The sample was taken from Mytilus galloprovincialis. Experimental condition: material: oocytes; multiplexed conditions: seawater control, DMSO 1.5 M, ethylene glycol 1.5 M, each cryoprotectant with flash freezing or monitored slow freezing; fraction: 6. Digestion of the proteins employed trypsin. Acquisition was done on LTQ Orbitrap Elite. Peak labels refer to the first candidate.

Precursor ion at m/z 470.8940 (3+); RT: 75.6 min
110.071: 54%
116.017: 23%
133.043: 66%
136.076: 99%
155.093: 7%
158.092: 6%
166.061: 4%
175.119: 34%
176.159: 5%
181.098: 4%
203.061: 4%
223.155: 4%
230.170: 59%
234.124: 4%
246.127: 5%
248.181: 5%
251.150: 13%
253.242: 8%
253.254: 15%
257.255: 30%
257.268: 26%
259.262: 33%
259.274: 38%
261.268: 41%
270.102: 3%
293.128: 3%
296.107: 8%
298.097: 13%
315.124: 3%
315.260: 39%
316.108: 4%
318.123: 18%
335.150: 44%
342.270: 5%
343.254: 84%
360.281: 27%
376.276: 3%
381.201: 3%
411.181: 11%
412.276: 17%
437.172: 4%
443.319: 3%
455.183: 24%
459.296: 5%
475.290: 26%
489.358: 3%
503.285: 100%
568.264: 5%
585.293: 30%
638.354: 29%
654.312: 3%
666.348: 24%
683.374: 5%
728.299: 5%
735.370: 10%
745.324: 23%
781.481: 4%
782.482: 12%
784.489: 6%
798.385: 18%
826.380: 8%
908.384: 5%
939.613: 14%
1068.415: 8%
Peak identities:
110.071 → immonium H
133.043 → immonium C(cam)
136.076 → immonium Y
158.092 → y1-NH3
175.119 → y1
223.155 → internal-LH-CO
230.170 → whole tag
251.150 → internal-LH
270.102 → internal-HC(cam)-CO
298.097 → internal-HC(cam)
315.260 → a1
318.123 → y2-NH3
335.150 → y2
343.254 → b1
411.181 → internal-C(cam)LH
455.183 → y3-NH3
475.290 → a2
503.285 → b2
568.264 → y4-NH3
585.293 → y4
638.354 → a3
666.348 → b3
728.299 → y5-NH3
745.324 → y5
798.385 → a4
826.380 → b4
908.384 → y6
1068.415 → y7
Match: (tmt)-IC(cam)YC(cam)LHC(cam)R
Match confidence: 0.99
Alternative assignments: -
Modifications: a TMT 6/10/11-plex tag on the N-terminus, carbamidomethylation on C2, carbamidomethylation on C4 and carbamidomethylation on C7; Chemical formula: C56[13C]4H96N17[15N]O15S3; Intensity explained: 68%; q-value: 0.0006; Order not fixed by the main ion series: L5-H6